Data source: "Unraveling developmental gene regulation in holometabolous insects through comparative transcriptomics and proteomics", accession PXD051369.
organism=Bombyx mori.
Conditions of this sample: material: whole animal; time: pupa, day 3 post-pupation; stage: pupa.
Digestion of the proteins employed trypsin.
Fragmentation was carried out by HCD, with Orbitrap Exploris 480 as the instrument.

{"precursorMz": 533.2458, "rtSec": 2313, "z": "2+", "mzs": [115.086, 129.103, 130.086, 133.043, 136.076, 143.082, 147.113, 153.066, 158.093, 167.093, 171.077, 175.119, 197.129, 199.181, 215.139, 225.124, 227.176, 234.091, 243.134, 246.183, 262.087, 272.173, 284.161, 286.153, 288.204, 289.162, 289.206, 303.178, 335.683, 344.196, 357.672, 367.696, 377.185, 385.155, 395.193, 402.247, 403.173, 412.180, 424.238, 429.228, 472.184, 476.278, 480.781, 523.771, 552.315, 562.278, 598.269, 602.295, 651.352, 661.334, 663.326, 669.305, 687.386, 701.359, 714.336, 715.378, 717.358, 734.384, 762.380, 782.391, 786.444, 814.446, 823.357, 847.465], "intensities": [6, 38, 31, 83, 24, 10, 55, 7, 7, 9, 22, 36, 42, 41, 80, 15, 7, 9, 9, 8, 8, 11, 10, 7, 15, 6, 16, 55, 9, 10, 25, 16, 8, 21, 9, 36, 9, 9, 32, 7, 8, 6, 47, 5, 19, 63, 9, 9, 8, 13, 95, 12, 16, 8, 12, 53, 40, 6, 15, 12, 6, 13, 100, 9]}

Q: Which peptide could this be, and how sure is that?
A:
1. ELC(cam)TC(cam)VGAR (confidence 99%)

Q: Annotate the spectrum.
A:
133.043  imm. C(cam)
158.093  y1-NH3
175.119  y1
215.139  a2
225.124  b2-H2O
243.134  b2
286.153  y3-NH3
303.178  y3
385.155  b3-H2O
402.247  y4
412.180  y7^2
562.278  y5
663.326  y6
823.357  y7

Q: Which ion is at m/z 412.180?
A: Assignment for m/z 412.180: y7^2, i.e. the last 7 residues (CTCVGAR), charge 2+.

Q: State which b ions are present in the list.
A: b2.